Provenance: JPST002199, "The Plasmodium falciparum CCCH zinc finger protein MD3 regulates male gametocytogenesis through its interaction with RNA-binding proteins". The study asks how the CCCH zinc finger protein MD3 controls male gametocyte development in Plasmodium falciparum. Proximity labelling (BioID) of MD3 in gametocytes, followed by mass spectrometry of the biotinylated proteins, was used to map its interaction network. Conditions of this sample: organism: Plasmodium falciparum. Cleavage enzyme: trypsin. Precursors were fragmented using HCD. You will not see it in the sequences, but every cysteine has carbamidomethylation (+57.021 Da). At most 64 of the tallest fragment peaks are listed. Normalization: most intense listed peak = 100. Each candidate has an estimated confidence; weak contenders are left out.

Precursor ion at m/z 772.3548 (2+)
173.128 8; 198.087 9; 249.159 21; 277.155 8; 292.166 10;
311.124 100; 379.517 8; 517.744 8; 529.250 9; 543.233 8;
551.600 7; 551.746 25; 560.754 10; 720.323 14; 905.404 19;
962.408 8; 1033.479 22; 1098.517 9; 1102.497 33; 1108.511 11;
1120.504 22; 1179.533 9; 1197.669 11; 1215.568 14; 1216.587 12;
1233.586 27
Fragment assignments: 311.124 y2, 292.166 b2, 720.323 b8, 905.404 b10, 1033.479 b12, 1120.504 b13, 560.754 b13(2+), 1233.586 b14, 1102.497 b13-18, 551.746 b13-18(2+), 1215.568 b14-18, 249.159 int. LY-28, 277.155 int. LY
Possible peptides: {"YKGGAGGENAGASLYE": "90%"}
Elemental formula: C66H98N18O25
Monoisotopic mass: 1542.6951 Da
Precursor mass error: -0.0 ppm
Precursor neutral mass: 1542.695 Da
Stretches of unproven order: Y1-K2, G3-E8, N9-A10, G11-A12, Y15-E16